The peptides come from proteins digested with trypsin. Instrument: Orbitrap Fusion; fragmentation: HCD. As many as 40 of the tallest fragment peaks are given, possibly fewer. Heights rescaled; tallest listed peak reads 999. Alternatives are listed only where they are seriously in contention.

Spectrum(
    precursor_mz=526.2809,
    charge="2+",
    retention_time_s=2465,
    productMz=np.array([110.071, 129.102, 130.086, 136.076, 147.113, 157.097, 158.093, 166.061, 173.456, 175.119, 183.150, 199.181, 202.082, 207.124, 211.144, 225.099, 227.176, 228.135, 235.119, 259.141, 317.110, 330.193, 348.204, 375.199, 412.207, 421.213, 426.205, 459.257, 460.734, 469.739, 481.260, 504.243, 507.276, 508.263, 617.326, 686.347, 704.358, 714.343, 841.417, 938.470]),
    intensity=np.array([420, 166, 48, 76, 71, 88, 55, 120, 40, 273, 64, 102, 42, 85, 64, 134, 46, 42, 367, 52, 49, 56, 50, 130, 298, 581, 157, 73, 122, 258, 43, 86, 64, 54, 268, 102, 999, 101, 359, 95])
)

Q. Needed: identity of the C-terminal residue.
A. Arginine, symbol R.

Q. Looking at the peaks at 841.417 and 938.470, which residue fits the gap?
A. That is a gap of 97.053, so it matches proline (P) (residue mass 97.053).

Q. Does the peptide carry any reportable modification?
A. No, none.

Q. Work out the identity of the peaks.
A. 175.119 (y_1 +R) | 375.199 (y_3 +AE) | 504.243 (y_4 +E) | 617.326 (y_5 +L) | 704.358 (y_6 +S) | 841.417 (y_7 +H) | 421.213 (y_7++) | 938.470 (y_8 +P) | 469.739 (y_8++) | 211.144 (b_2 +IP) | 348.204 (b_3 +H) | 158.093 (y_1-NH3) | 686.347 (y_6-H2O) | 412.207 (y_7-H2O++) | 460.734 (y_8-H2O++) | 330.193 (b_3-H2O) | 183.150 (a_2) | 207.124 (int. PH-CO) | 225.099 (int. HS) | 235.119 (int. PH) | 110.071 (H immonium)

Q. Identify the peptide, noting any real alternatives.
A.
#1 IPHSLEAER (secure, 99%)

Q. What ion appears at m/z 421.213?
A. m/z 421.213 = y_7++; the last 7 residues (HSLEAER), charge 2+.

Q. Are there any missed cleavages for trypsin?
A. Missed cleavages: none.

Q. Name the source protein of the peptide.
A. Replicative DNA helicase (dnaB, D5RCV0), residues 9 to 17.